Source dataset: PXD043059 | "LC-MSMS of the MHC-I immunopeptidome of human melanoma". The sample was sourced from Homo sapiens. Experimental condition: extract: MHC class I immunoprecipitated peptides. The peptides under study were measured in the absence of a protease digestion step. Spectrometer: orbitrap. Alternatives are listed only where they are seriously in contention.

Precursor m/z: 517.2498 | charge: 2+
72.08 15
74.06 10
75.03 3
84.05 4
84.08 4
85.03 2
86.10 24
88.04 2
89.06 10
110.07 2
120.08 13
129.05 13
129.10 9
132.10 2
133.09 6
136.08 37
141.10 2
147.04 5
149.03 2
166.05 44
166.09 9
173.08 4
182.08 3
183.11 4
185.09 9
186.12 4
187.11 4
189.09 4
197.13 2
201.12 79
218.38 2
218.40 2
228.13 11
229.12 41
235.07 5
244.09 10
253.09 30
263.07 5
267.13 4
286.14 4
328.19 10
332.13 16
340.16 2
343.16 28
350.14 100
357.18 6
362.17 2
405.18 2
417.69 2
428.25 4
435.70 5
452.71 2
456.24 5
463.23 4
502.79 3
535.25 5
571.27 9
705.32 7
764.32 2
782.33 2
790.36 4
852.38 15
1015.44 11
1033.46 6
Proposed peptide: DIVQDIPSM(ox)
Estimated probability: 0.99
Molecular formula: C43H72N10O17S
Share of listed intensity explained: 64%
Bonds covered: 7 of 8
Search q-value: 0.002
Species: Homo sapiens
Residues whose order the peaks leave open: D1-I2
Peak identities: {"84.05": "immonium Q-NH3", "86.10": "immonium L/I", "88.04": "a1", "166.05": "y1", "185.09": "int(PS)", "189.09": "y2-CH4SO", "201.12": "a2", "228.13": "int(VQ)", "229.12": "b2", "235.07": "y2-H2O", "244.09": "int(QD)", "253.09": "y2", "286.14": "y3-CH4SO", "328.19": "b3", "332.13": "y3-H2O", "343.16": "int(VQD)", "350.14": "y3", "357.18": "int(QDI)", "428.25": "a4", "456.24": "b4", "463.23": "y4", "571.27": "b5"}